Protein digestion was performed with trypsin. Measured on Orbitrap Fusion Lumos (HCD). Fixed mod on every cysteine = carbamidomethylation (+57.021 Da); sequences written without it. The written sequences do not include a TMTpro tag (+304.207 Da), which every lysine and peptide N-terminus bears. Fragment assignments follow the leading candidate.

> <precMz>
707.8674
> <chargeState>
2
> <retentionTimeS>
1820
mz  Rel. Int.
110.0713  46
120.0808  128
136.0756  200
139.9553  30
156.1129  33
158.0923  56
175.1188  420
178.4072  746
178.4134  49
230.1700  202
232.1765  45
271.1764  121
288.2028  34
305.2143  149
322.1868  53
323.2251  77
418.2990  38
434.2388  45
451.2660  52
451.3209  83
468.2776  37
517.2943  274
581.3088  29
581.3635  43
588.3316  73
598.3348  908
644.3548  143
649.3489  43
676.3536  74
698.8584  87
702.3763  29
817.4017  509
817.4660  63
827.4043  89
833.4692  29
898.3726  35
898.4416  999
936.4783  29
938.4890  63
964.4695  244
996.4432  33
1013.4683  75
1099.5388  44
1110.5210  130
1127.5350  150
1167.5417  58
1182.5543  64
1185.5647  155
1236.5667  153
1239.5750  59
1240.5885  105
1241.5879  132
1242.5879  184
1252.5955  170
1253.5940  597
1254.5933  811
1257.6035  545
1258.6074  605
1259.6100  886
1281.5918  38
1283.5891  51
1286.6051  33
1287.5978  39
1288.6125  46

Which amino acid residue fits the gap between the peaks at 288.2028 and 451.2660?
The observed gap, 163.0632, agrees with the residue mass of tyrosine (Y), 163.0633.

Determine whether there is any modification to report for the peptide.
None to report.

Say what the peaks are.
120.08 (Imm-F) | 136.08 (Imm-Y) | 158.09 (y_1-NH3) | 175.12 (y_1) | 271.18 (y_2-NH3) | 288.20 (y_2) | 305.21 (cleaved tag) | 434.24 (y_3-NH3) | 451.27 (y_3) | 517.29 (b_2) | 581.31 (y_4-NH3) | 588.33 (b_3) | 598.33 (y_4) | 698.86 (precursor-H2O++) | 702.38 (b_5) | 817.40 (b_6) | 827.40 (y_7) | 898.44 (y_8) | 936.48 (a_7) | 964.47 (b_7) | 996.44 (y_9-NH3) | 1013.47 (y_9) | 1099.54 (a_8) | 1127.54 (b_8)

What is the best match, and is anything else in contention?
PDAGGDFYLR
Chance of being right: 0.99
Other candidates: none

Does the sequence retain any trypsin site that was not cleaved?
The peptide contains none.

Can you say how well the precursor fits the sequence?
Expected m/z 707.8679; deviation -0.8 ppm.

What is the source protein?
Forkhead box protein K2 (FOXK2, Q01167), residues 105 to 114.